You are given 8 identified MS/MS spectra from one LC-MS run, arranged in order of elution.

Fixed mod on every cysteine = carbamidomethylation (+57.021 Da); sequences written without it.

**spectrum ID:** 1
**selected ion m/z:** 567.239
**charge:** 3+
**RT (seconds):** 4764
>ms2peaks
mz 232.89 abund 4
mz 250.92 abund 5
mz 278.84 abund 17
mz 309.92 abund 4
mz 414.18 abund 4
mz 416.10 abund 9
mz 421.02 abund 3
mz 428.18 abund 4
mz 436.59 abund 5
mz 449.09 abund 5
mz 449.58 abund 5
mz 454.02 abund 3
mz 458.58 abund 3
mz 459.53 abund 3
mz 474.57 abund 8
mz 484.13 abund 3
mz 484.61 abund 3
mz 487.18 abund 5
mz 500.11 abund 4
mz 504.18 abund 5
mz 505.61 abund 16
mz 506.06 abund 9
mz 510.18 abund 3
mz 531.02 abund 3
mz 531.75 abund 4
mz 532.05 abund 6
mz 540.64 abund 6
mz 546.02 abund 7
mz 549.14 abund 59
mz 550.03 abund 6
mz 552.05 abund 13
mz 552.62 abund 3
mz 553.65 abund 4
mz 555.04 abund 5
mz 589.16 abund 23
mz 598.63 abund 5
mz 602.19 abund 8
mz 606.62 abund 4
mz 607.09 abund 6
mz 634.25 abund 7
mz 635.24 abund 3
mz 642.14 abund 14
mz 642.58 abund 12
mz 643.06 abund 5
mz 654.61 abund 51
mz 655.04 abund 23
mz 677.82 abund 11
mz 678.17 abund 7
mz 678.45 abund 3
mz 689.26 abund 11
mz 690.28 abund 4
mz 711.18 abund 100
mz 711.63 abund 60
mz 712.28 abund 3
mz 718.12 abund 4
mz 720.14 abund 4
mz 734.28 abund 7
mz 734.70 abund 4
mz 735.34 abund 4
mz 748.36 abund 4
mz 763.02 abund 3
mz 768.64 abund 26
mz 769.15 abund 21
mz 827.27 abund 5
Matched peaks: y10++ at 589.16, y11++ at 654.61, y12++ at 711.18, y13++ at 768.64, y8++ or y12+++ at 474.57
Peptide: YDIMNDVMSMGMHR
Certainty: secure
Could also be: none in contention
Modifications: none | Formula: C69H110N20O22S4 | Calculated monoisotopic mass: 1698.6986 Da | Cleavages seen: 4 of 13 | Precursor neutral mass: 1698.695 Da | Order taken from the database: N5-R14

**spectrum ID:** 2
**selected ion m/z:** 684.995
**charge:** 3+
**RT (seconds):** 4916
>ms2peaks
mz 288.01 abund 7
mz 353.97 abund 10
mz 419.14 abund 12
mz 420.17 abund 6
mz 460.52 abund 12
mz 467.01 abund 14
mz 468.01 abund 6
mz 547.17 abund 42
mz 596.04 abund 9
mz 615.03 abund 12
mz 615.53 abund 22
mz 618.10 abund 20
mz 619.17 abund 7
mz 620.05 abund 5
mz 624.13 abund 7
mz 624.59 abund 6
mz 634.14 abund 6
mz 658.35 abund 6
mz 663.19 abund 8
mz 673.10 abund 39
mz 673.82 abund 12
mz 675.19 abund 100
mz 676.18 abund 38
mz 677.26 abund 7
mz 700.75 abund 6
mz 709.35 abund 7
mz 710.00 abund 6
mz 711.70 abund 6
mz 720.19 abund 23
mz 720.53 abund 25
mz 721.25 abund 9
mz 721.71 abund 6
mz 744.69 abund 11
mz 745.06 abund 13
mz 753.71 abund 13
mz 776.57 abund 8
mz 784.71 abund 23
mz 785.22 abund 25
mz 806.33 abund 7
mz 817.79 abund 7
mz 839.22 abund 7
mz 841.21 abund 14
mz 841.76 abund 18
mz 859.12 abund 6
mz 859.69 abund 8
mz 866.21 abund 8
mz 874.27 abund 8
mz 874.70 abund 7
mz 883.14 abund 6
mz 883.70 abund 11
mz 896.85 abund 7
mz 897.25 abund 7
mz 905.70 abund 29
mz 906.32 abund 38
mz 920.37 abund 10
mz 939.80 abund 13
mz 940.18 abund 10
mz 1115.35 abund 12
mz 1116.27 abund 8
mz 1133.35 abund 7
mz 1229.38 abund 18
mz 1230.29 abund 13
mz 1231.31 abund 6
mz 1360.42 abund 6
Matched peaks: y2 at 288.01, y3 at 419.14, y4 at 547.17, y5 at 618.10, y6 at 675.19, y7 at 806.33, y8 at 920.37, y8++ at 460.52, y12++ at 720.53, y13++ at 785.22, y14++ at 841.76, y15++ at 906.32, b9 at 1133.35, b10++ at 624.13, b13++ at 753.71, b14++ at 817.79, b15++ at 883.70, b16++ at 939.80, y15-H2O++ at 896.85, b3-H2O at 353.97, b4-H2O at 467.01, b5-H2O at 596.04, b7-H2O at 839.22, b9-H2O at 1115.35, b10-H2O at 1229.38, b11-H2O at 1360.42, b12-H2O++ at 709.35, b13-H2O++ at 744.69, b15-H2O++ at 874.27, b4-H2O iso1 at 468.01, y5 iso1 at 619.17, y6 iso1 at 676.18, b9-H2O iso1 at 1116.27, b10-H2O iso1 at 1230.29
Peptide: EIELEDKFENMGAQMLR
Certainty: secure
Could also be: none in contention
Modifications: none | Formula: C87H141N23O30S2 | Calculated monoisotopic mass: 2051.9656 Da | Cleavages seen: 12 of 16 | Precursor neutral mass: 2051.963 Da | Order taken from the database: E1-I2, D6-E9

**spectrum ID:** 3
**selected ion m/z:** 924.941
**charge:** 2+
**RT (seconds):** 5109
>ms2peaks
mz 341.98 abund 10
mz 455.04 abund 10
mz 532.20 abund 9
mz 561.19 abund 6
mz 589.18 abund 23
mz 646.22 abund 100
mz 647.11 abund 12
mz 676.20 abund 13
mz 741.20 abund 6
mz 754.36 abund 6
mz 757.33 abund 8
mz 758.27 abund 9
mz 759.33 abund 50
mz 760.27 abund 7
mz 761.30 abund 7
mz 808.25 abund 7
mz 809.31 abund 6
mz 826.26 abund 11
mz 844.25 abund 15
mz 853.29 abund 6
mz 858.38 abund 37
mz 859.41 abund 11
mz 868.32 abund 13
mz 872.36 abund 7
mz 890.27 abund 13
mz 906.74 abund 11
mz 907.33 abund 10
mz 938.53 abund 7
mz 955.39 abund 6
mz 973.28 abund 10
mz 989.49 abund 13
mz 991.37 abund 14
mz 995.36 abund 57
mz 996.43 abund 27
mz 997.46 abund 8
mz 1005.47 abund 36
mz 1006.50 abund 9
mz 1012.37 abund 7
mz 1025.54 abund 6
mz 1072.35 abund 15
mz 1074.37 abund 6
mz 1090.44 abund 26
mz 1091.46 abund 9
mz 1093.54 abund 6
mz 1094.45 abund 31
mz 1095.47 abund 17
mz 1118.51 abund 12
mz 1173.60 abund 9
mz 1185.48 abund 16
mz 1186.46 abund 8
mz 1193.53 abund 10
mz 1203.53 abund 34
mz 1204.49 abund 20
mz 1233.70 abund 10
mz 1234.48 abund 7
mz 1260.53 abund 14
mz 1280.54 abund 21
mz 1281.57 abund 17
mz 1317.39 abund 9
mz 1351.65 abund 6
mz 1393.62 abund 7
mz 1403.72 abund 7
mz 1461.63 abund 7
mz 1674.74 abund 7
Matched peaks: y6 at 532.20, y7 at 589.18, y8 at 646.22, y9 at 759.33, y10 at 858.38, y11 at 1005.47, y12 at 1118.51, y13 at 1233.70, b7 at 844.25, b8 at 991.37, b9 at 1090.44, b10 at 1203.53, b11 at 1260.53, b12 at 1317.39, b14 at 1461.63, y9-H2O at 741.20, y17-H2O++ at 872.36, b7-H2O at 826.26, b8-H2O at 973.28, b9-H2O at 1072.35, b10-H2O at 1185.48, y8 iso1 at 647.11, y9 iso1 at 760.27, y10 iso1 at 859.41, y11 iso1 at 1006.50, b9 iso1 at 1091.46, b10-H2O iso1 at 1186.46, b10 iso1 at 1204.49
Peptide: SSYDYDLFVIGGGSGGVR
Certainty: secure
Could also be: none in contention
Modifications: none | Formula: C82H121N21O28 | Calculated monoisotopic mass: 1847.8690 Da | Cleavages seen: 9 of 17 | Precursor neutral mass: 1847.867 Da | Order taken from the database: S1-Y5, G13-S14, G15-R18

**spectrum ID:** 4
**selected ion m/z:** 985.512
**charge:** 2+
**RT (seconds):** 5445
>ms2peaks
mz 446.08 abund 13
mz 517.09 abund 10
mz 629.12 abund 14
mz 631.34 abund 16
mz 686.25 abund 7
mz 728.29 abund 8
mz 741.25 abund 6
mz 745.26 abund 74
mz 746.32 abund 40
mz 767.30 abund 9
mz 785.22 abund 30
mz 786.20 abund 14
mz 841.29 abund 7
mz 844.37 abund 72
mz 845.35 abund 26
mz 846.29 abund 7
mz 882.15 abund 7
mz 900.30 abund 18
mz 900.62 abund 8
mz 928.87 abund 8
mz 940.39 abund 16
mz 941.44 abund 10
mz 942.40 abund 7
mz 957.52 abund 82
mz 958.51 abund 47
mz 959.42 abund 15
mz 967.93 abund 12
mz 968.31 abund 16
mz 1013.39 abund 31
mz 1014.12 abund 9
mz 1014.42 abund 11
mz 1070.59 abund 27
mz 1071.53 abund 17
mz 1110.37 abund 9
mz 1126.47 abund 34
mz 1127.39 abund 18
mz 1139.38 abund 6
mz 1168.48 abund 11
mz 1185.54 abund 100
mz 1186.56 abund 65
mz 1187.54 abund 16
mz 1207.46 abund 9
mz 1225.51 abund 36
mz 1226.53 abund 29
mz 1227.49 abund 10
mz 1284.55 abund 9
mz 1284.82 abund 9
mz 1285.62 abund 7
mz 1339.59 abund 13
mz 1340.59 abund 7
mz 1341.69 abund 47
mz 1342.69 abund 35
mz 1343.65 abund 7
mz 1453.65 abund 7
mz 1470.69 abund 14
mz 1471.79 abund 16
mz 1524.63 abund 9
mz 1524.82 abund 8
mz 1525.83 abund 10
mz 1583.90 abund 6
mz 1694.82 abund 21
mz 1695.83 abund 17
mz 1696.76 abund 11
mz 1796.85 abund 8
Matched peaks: y4 at 446.08, y5 at 517.09, y6 at 631.34, y7 at 745.26, y8 at 844.37, y9 at 957.52, y10 at 1070.59, y11 at 1185.54, y12 at 1284.55, y13 at 1341.69, y14 at 1470.69, y15 at 1583.90, b6 at 629.12, b7 at 686.25, b8 at 785.22, b9 at 900.30, b10 at 1013.39, b11 at 1126.47, b12 at 1225.51, b13 at 1339.59, b15 at 1524.63, b17 at 1694.82, y7-NH3 at 728.29, y9-NH3 at 940.39, y11-NH3 at 1168.48, b8-H2O at 767.30, b12-H2O at 1207.46, y7 iso1 at 746.32, b8 iso1 at 786.20, y8 iso1 at 845.35, y9-NH3 iso1 at 941.44, y9 iso1 at 958.51, y10 iso1 at 1071.53, b11 iso1 at 1127.39, y11 iso1 at 1186.56, b12 iso1 at 1226.53, b13 iso1 at 1340.59, y13 iso1 at 1342.69, y14 iso1 at 1471.79, b17 iso1 at 1695.83
Peptide: AEADLEGVDILVNNAGITR
Certainty: secure
Could also be: none in contention
Modifications: none | Formula: C83H140N24O31 | Calculated monoisotopic mass: 1969.0116 Da | Cleavages seen: 13 of 18 | Precursor neutral mass: 1969.009 Da | Order taken from the database: A1-D4, G16-I17, T18-R19

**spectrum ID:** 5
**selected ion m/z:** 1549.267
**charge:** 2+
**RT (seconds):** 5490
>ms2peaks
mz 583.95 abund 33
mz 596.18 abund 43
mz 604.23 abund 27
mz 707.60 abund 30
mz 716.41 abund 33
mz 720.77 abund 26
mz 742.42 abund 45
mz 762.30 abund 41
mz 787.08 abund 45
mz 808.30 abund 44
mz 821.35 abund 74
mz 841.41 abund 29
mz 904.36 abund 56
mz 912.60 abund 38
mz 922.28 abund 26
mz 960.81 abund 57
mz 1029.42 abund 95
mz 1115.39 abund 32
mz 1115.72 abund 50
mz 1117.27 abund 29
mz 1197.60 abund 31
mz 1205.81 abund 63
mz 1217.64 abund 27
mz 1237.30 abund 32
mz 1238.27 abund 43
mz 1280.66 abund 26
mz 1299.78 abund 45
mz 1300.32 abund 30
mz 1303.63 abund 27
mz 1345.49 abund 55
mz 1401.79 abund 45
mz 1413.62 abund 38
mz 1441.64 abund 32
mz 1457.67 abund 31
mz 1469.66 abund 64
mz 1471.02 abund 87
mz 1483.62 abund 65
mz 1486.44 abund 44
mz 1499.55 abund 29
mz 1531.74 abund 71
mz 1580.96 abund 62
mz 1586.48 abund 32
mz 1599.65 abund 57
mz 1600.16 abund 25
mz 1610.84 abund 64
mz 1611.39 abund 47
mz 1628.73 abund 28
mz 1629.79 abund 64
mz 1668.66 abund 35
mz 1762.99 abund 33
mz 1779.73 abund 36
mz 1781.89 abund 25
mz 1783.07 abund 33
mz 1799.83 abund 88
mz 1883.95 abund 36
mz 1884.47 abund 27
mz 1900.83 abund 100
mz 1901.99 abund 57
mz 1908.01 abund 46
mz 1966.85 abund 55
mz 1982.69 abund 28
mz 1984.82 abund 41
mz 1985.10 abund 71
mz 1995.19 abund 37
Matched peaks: y8 at 742.42, y9 at 841.41, y10 at 912.60, y14 at 1299.78, y16 at 1469.66, y19 at 1799.83, y20 at 1900.83, y25++ at 1238.27, b9 at 922.28, b11 at 1197.60, b14 at 1499.55, b15 at 1628.73, b9-H2O at 904.36, b12-H2O at 1280.66, y19-H2O or b17-NH3 at 1781.89, y20 iso1 at 1901.99
Peptide: SGTLTYEAVFQTSNEGLGQTTAVGIGGDPVK
Certainty: probable
Could also be: none in contention
Modifications: none | Formula: C134H213N35O49 | Calculated monoisotopic mass: 3096.5251 Da | Cleavages seen: 10 of 30 | Precursor neutral mass: 3096.519 Da | Order taken from the database: S1-Y6, E7-V9, F10-Q11, S13-N14, G16-L17, G18-T21, G24-K31

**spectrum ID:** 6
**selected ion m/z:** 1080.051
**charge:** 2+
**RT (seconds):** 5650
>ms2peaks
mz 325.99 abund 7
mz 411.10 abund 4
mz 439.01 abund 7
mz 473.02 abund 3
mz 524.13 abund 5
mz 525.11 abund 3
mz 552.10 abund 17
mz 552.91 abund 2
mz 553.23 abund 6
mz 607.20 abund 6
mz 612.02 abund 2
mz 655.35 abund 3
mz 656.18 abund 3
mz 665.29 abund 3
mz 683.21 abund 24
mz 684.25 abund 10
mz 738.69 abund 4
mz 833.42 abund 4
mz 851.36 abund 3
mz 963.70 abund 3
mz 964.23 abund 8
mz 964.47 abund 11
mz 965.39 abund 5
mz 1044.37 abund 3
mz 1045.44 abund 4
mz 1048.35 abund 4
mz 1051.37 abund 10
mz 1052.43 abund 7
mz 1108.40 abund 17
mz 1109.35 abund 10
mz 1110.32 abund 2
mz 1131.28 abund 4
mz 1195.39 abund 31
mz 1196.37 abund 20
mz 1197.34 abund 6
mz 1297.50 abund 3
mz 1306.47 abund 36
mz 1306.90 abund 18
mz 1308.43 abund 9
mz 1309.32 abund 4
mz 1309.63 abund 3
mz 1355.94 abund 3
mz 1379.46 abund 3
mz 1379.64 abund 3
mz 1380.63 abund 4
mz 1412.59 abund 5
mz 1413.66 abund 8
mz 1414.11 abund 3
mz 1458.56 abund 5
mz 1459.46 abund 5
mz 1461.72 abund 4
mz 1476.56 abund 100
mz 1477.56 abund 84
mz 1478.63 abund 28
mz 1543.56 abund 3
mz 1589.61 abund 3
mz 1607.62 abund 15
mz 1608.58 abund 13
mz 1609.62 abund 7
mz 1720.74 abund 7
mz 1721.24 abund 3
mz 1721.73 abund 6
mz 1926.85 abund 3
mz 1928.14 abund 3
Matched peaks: y10 at 1108.40, y11 at 1195.39, y12 at 1308.43, y13 at 1379.46, y14 at 1476.56, y14++ at 738.69, y15 at 1607.62, y16 at 1720.74, b3 at 325.99, b4 at 439.01, b5 at 552.10, b6 at 683.21, b8 at 851.36, b9 at 964.47, b10 at 1051.37, y14-H2O at 1458.56, y15-H2O at 1589.61, b6-H2O at 665.29, b8-H2O at 833.42, a4 at 411.10, a5 at 524.13, b5 iso1 at 552.91, b6 iso1 at 684.25, b9 iso1 at 965.39, b10 iso1 at 1052.43, y10 iso1 at 1109.35, y11 iso1 at 1196.37, y12 iso1 at 1309.32, y14 iso1 at 1477.56, y15 iso1 at 1608.58
Peptide: PIDILMPALSPTM[Oxidation]EEGTLSK
Certainty: probable
Could also be: none in contention
Modifications: oxidation on M13 | Formula: C94H159N21O32S2 | Calculated monoisotopic mass: 2158.0901 Da | Cleavages seen: 8 of 19 | Precursor neutral mass: 2158.087 Da | Order taken from the database: P1-D3, P11-K20

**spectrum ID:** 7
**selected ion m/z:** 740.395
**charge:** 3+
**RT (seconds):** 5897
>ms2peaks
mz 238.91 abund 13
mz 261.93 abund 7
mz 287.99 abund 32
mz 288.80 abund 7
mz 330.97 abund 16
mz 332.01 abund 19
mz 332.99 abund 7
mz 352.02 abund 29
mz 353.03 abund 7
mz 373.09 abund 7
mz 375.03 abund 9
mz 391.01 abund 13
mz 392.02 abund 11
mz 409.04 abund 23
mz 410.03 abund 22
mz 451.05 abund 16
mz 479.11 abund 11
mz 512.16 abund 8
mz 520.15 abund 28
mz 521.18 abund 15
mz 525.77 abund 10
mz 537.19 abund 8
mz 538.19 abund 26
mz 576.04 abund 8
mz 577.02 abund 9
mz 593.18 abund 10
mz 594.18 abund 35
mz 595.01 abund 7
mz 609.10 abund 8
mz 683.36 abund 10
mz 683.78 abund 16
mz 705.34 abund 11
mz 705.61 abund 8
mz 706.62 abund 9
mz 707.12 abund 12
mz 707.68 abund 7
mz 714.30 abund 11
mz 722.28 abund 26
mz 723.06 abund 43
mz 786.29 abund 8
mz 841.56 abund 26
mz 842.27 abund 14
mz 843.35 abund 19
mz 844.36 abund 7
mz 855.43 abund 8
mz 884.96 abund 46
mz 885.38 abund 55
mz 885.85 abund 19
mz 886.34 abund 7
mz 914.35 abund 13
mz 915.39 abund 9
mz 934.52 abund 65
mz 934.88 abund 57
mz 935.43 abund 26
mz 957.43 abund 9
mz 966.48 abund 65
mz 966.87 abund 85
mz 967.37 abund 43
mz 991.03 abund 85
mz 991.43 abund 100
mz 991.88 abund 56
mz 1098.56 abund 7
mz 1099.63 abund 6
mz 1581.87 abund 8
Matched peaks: y2 at 287.99, y6 at 786.29, y7 at 843.35, y8 at 914.35, y10 at 1098.56, y17++ at 841.56, y18++ at 885.38, y19++ at 934.52, y20++ at 991.43, b2 at 238.91, b3 at 352.02, b4 at 451.05, b5 at 538.19, b11++ at 525.77, b20++ at 966.87, b5-H2O at 520.15, b20-H2O++ at 957.43, b3 iso1 at 353.03, y7 iso1 at 844.36, y8 iso1 at 915.39
Peptide: THLVSPAMAAAAAIAGHFVDIR
Certainty: secure
Could also be: none in contention
Modifications: none | Formula: C99H159N29O27S | Calculated monoisotopic mass: 2218.1681 Da | Cleavages seen: 10 of 21 | Precursor neutral mass: 2218.163 Da | Order taken from the database: T1-H2, P6-A11, A13-I14, H17-D20, I21-R22

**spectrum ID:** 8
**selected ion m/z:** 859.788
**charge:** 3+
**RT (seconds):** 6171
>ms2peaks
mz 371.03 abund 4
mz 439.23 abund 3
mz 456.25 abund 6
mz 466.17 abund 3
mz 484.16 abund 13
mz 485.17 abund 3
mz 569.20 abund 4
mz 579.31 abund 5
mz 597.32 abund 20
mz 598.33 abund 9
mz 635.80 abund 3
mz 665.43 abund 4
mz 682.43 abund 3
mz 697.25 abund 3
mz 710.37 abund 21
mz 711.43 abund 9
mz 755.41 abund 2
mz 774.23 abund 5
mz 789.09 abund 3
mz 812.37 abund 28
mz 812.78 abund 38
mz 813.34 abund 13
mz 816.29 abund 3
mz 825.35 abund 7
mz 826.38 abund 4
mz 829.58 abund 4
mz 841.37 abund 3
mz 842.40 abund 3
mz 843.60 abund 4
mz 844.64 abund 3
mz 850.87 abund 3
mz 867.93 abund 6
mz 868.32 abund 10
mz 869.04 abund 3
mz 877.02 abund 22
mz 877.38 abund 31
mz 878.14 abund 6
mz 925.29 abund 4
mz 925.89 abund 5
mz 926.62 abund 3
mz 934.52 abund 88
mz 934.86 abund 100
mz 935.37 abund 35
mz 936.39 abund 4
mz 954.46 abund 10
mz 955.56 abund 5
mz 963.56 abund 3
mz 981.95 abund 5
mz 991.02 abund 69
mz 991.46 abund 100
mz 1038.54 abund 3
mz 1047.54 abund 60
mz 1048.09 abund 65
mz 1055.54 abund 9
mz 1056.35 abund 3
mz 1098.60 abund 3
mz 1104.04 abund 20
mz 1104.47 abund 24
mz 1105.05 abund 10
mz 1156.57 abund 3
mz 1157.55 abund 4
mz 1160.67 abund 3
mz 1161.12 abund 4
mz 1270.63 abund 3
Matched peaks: y9 at 1055.54, y10 at 1156.57, y15++ at 812.78, y16++ at 877.38, y17++ at 934.86, y18++ at 991.46, y19++ at 1047.54, y20++ at 1104.47, y21++ at 1160.67, b5 at 484.16, b6 at 597.32, b7 at 710.37, b8 at 825.35, b9 at 954.46, b5-H2O at 466.17, a7 at 682.43, y16-NH3++ or y16-H2O++ at 868.32, b5 iso1 at 485.17, b6 iso1 at 598.33, b8 iso1 at 826.38, b9 iso1 at 955.56, y9 iso1 at 1056.35
Peptide: GAEILILDEPTGVLTPAEADHLFR
Certainty: probable
Could also be: none in contention
Modifications: none | Formula: C116H185N29O37 | Calculated monoisotopic mass: 2576.3486 Da | Cleavages seen: 9 of 23 | Precursor neutral mass: 2576.342 Da | Order taken from the database: G1-E3, P10-L14, P16-R24

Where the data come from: Species: Rhizobium cf. leguminosarum. Proteolytic enzyme: trypsin. Instrument: LTQ Orbitrap Elite; fragmentation: CID. Low-resolution MS/MS; allow 0.5 m/z on fragment masses.